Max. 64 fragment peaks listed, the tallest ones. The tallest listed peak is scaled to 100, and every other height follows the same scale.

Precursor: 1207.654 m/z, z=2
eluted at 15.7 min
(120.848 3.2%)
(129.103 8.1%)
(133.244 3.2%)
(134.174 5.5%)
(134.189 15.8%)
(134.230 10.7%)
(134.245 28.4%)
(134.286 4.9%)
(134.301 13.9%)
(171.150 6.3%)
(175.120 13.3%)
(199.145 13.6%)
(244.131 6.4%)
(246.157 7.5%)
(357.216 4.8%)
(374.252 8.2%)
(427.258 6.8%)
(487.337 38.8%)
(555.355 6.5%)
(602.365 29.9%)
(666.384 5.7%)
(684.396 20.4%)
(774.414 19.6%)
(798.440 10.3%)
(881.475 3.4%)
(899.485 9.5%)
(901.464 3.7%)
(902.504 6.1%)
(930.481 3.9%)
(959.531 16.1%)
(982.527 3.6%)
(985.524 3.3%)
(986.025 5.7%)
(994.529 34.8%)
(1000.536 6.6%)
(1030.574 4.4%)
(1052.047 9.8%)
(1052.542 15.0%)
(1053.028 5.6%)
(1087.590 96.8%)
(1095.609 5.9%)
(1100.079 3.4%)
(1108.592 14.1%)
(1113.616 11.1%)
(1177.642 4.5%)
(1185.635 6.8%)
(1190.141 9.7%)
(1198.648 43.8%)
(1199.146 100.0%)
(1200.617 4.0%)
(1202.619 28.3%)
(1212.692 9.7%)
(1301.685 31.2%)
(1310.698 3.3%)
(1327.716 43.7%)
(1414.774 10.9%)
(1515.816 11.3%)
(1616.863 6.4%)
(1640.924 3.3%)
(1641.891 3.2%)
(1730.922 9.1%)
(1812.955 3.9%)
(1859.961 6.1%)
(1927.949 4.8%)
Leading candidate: VVIDKENTTIVDGAGKGDDIKAR (very high)
Modified residues: none | Formula: C102H176N30O37 | Cleavages seen: 20 of 22 | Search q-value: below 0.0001 | From protein: Chaperonin GroEL (groEL, Q72AL6) | Taxon: Nitratidesulfovibrio vulgaris | Order not fixed by the main ion series: G17-D18
Matched peaks:
p-NH3²⁺ 1199.15
y11 1087.59
p-H2O²⁺ 1198.65
b12 1327.72
y4 487.34
y19²⁺ 994.53
y13 1301.69
y5 602.37
y12 1202.62
b6 684.40
y7 774.41
y9 959.53
y20²⁺ 13C 1052.54
y21²⁺ 1108.59
b2 199.15
y1 175.12
y15 1515.82
b10 1113.62
y14 1414.77
b7 798.44
y20²⁺ 1052.05
b11 1212.69
b8 899.49
y17 1730.92
y3 374.25
y2 246.16
b4 427.26
b9 1000.54
b5 555.36
internal DK 244.13
y16 1616.86
a2 171.15
y18 1859.96
y8 902.50
b10-H2O 1095.61
y19-NH3²⁺ 986.03
b6-H2O 666.38
internal IDK 357.22
y10 1030.57
y18²⁺ 930.48
b18 1812.96
b9-H2O 982.53
b8-H2O 881.48
y21-NH3²⁺ 1100.08
b12-NH3 1310.70
y19-H2O²⁺ 985.52

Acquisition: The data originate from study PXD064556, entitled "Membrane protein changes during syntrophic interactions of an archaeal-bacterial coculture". Species listed for the study: Nitratidesulfovibrio vulgaris str. Hildenborough and Methanococcus maripaludis S2. Sample details: material: whole cells; medium: CCMA medium, anaerobic, 37 °C; time: stationary phase. Cleaved with trypsin. The spectra come from Orbitrap Exploris 480, and fragmentation was by HCD.